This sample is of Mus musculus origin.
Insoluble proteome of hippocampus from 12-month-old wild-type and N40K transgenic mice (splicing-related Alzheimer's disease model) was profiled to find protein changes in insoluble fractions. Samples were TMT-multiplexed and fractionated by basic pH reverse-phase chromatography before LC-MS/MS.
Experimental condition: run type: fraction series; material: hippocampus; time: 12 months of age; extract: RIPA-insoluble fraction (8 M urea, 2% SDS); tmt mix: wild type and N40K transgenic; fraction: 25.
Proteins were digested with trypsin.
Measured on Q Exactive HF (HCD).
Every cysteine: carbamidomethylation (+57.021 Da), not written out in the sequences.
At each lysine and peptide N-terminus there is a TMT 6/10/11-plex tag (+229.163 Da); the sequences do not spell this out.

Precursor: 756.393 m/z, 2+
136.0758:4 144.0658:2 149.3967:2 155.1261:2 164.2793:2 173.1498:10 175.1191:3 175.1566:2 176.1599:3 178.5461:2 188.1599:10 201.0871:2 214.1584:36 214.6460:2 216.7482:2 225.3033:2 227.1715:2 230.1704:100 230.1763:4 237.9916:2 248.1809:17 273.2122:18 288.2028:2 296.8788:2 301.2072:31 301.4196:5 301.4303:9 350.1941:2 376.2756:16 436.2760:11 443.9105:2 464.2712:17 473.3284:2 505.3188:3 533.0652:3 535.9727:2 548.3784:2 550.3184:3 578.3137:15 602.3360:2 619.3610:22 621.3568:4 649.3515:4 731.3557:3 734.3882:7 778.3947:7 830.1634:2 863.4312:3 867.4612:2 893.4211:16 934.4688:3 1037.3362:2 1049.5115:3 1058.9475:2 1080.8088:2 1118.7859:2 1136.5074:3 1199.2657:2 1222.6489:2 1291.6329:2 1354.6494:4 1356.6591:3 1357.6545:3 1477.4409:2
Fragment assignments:
376.28: y1 +K
505.32: y2 +E
619.36: y3 +N
734.39: y4 +D
863.43: y5 +E
934.47: y6 +A
301.21: b1 +A
464.27: b2 +Y
578.31: b3 +N
649.35: b4 +A
778.39: b5 +E
893.42: b6 +D
1136.51: b8 +NE
602.34: y3-NH3
273.21: a1
436.28: a2
550.32: a3
621.36: a4
136.08: Imm-Y
230.17: tag ion
Peptide call: AYNAEDNEK (99%)
Mods: only the fixed ones
Molecular formula: C59[13C]8H104N14[15N]2O23
Calculated mass: 1510.7669 Da
Matched intensity: 62%
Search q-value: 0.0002
Protein: CXXC motif containing zinc binding protein (Czib, Q8BHG2)
Protein positions: 85-93
Measured neutral mass: 1510.771 Da